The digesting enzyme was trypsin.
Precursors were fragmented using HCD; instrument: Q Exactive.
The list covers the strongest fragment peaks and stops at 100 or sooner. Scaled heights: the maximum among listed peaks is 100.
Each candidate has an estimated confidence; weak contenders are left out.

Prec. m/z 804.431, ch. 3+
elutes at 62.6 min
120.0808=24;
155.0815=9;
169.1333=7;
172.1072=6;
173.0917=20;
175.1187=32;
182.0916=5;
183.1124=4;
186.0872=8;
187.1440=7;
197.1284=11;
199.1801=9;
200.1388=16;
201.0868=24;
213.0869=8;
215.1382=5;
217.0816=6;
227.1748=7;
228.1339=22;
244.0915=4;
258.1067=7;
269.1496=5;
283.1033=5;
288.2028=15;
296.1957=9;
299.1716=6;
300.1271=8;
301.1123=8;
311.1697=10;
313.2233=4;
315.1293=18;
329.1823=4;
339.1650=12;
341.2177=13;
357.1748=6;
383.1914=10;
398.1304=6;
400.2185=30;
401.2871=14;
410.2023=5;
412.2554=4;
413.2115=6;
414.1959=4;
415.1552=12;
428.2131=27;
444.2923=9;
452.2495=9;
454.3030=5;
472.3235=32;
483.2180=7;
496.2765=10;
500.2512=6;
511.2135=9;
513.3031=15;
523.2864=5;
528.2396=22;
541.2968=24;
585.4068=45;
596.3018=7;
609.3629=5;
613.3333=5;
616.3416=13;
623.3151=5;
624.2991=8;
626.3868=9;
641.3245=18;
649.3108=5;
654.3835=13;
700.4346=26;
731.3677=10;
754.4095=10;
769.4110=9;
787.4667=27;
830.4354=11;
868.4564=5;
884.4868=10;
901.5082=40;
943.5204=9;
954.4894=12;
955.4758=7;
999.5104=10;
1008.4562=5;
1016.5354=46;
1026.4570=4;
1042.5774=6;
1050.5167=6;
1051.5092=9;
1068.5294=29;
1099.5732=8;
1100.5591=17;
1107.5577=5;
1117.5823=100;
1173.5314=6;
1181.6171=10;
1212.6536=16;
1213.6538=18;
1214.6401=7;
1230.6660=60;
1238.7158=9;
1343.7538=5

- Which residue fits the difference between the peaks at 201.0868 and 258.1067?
  Measured gap 57.0199 versus residue mass 57.0215: a match to glycine (G).

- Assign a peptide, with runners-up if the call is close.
  AEGGILLDGQNILTDNSDIALLR (confident, 99%)

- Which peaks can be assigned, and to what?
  {"173.09": "a_2", "175.12": "y_1", "186.09": "GQ internal", "187.14": "LT-28 internal", "197.13": "LT-18 internal", "199.18": "IL-28 internal", "200.14": "NI-28 internal", "201.09": "b_2", "215.14": "LT internal", "217.08": "TD internal", "227.17": "IL internal", "228.13": "NI internal", "244.09": "EGG internal", "258.11": "b_3", "288.20": "y_2", "300.13": "GQN internal", "301.11": "DGQ internal", "315.13": "b_4", "341.22": "NIL internal", "357.17": "EGGI internal", "400.22": "a_5", "401.29": "y_3", "410.20": "b_5-18", "413.21": "GQNI internal", "414.20": "LDGQ internal", "415.16": "DGQN internal", "428.21": "b_5", "472.32": "y_4", "513.30": "a_6", "523.29": "b_6-18", "541.30": "b_6", "585.41": "y_5", "626.39": "a_7", "654.38": "b_7", "700.43": "y_6", "769.41": "b_8", "787.47": "y_7", "884.49": "y_8-17", "901.51": "y_8", "954.49": "b_10", "999.51": "y_9-17", "1016.54": "y_9", "1050.52": "b_11-18", "1051.51": "b_11-17", "1068.53": "b_11", "1099.57": "y_10-18", "1100.56": "y_10-17", "1117.58": "y_10", "1181.62": "b_12", "1212.65": "y_11-18", "1213.65": "y_11-18 isotope", "1230.67": "y_11", "1343.75": "y_12"}

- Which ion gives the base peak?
  That's y_10 at m/z 1117.5823, in other words the last 10 residues (TDNSDIALLR), charge 1+.